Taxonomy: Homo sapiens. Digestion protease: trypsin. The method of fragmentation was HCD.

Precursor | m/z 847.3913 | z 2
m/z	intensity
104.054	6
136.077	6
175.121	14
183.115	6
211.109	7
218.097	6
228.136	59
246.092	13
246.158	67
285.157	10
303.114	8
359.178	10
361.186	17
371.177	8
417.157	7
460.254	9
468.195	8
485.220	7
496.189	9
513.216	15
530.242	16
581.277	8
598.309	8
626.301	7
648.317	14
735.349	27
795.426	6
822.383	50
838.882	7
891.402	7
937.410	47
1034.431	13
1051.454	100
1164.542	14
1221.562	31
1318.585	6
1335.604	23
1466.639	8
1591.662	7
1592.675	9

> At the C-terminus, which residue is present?
It is arginine (R).

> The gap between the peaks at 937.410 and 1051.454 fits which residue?
The difference is 114.044, which corresponds to asparagine (N), residue mass 114.043.

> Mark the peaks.
* 175.12 = y1
* 246.16 = y2
* 361.19 = y3
* 460.25 = y4
* 648.32 = y6
* 735.35 = y7
* 822.38 = y8
* 937.41 = y9
* 1051.45 = y10
* 1164.54 = y11
* 1221.56 = y12
* 1335.60 = y13
* 1466.64 = y14
* 228.14 = b2
* 359.18 = b3
* 530.24 = b5
* 1034.43 = y10-17
* 1318.59 = y13-17
* 211.11 = b2-17
* 513.22 = b5-17
* 626.30 = b6-17
* 838.88 = precursor-17(2+)
* 218.10 = internal NM-28
* 246.09 = internal NM
* 285.16 = internal NGI
* 303.11 = internal MNG
* 417.16 = internal NMNG
* 104.05 = immonium M

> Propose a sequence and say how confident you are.
INMNGINN(+0.98)SSGMVDAR
Probability correct: 0.99